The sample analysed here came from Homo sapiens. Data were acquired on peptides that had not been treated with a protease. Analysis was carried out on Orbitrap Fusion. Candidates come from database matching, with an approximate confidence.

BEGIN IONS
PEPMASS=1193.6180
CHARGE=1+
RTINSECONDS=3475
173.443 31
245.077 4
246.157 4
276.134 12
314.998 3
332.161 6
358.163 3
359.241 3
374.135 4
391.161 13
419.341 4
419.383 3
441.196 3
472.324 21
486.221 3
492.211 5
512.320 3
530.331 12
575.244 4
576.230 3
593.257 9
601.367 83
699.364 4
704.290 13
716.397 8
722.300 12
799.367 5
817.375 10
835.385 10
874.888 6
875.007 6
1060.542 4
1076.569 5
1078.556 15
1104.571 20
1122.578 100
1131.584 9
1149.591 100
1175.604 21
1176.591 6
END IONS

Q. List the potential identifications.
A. TTFQDELIRA (0.99)

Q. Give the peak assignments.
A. 601.367: y5 | 472.324: y4 | 1175.604: precursor-H2O | 1104.571: b9 | 704.290: b6-H2O | 391.161: internal FQD | 722.300: b6 | 817.375: b7-H2O | 835.385: b7 | 593.257: b5 | 716.397: y6 | 1176.591: precursor-NH3 | 1076.569: a9 | 492.211: internal TFQD | 246.157: y2 | 699.364: y6-NH3 | 575.244: b5-H2O | 512.320: internal ELIR | 576.230: b5-NH3 | 486.221: internal QDEL | 359.241: y3 | 358.163: internal DEL

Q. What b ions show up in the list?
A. b5, b6, b7 and b9.